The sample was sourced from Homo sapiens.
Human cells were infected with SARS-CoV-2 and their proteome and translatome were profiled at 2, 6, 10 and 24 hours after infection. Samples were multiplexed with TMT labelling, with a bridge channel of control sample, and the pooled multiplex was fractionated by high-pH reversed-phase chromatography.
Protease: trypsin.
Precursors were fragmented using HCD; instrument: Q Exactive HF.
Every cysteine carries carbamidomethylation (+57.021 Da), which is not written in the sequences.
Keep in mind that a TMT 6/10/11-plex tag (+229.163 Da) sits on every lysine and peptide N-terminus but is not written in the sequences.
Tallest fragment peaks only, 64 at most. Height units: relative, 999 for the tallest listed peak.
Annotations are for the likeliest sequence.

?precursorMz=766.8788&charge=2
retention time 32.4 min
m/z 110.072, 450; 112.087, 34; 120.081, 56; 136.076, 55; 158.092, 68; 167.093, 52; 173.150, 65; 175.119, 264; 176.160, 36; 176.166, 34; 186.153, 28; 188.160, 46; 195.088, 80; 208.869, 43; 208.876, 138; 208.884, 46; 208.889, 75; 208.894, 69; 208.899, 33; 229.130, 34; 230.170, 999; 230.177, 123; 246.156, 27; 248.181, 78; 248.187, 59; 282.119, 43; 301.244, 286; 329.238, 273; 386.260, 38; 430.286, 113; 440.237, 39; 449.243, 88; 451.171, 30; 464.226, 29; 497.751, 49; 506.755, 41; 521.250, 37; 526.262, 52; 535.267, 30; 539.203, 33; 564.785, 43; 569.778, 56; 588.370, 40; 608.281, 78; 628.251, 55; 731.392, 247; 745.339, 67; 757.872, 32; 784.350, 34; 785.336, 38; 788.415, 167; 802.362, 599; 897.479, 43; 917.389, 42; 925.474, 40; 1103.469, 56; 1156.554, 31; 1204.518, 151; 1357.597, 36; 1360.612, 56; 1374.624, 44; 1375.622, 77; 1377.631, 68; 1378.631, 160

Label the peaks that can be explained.
y1 +R (175.119), y2 +A (246.156), y4 +SM (464.226), y5 +G (521.250), y6 +S (608.281), y7 +H (745.339), y8 +G (802.362), y9 +D (917.389), y10 +W (1103.469), y11 +T (1204.518), b1 +V (329.238), b2 +T (430.286), b4 +WD (731.392), b5 +G (788.415), b6 +H (925.474), b7(2+) +S (506.755), b8(2+) +G (535.267), b9 +S (1156.554), y1-NH3 (158.092), y2-NH3 (229.130), y8-H2O (784.350), y8-NH3 (785.336), b7-H2O(2+) (497.751), b8-H2O(2+) (526.262), b9-H2O(2+) (569.778), a1 (301.244), a3 (588.370), a6 (897.479), parent-H2O(2+) (757.872), int(GH-CO) (167.093), int(GH) (195.088), int(GHS) (282.119), immonium H (110.072), immonium R-NH3 (112.087), tag ion (230.170)

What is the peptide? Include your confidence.
VTWDGHSGSMAR (near certain, 99%)